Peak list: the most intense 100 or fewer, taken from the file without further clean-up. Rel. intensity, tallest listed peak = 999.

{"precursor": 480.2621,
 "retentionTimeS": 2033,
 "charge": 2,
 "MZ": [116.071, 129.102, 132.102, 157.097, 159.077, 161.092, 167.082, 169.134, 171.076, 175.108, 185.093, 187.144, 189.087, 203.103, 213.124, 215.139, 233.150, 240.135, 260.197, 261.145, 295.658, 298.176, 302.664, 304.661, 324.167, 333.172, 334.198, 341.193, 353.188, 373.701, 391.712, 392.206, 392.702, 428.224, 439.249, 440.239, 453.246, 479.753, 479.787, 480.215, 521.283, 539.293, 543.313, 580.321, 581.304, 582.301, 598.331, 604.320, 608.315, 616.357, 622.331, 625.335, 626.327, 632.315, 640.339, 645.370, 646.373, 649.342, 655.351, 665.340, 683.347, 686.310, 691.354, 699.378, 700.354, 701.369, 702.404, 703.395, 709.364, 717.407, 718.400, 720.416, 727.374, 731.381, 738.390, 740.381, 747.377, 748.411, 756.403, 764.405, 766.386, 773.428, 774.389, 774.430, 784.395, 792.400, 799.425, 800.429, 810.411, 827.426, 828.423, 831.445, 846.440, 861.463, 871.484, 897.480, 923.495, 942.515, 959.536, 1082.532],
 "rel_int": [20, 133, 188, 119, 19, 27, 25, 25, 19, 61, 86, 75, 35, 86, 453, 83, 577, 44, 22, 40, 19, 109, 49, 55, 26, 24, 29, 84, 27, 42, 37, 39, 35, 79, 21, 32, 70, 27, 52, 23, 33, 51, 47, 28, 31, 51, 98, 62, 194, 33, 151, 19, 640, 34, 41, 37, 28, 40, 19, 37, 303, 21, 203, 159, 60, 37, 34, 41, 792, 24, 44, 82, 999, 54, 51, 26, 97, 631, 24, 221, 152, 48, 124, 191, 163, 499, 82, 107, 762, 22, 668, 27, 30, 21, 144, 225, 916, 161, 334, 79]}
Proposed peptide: SPRSPTTTL - secure
Mods: none; Formula: C40H70N12O15; Theoretical neutral mass: 958.5084 Da; Mass error: +1.3 ppm; Share of listed intensity explained: 45%; Stretches of unproven order: S1-P2, P5-T6
Assignments:
y1	132.102
a2	157.097
b2-H2O	167.082
int(TT-CO)	175.108
b2	185.093
int(TT)	203.103
y2-H2O	215.139
y2	233.150
b6-H2O 2+	304.661
b3-NH3	324.167
y3	334.198
b3	341.193
b4	428.224
int(PRSPT)	539.293
a6	598.331
b6-H2O	608.315
b6	626.327
int(PRSPTT)	640.339
a7	699.378
b7-H2O	709.364
b7	727.374
a8	800.429
b8-H2O	810.411
b8	828.423

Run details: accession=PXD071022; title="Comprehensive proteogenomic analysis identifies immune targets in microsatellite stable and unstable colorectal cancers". The sample originates from Homo sapiens. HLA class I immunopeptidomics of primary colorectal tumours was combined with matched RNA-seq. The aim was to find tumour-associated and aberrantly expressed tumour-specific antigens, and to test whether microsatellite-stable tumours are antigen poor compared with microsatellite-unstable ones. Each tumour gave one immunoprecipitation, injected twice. Conditions of this sample: material: primary tumor tissue (colon); clinical group: colorectal adenocarcinoma; extract: HLA class I peptides (W6/32 immunoprecipitation). Which protease was used? None; the peptides were measured undigested. MS/MS acquired on Orbitrap Ascend.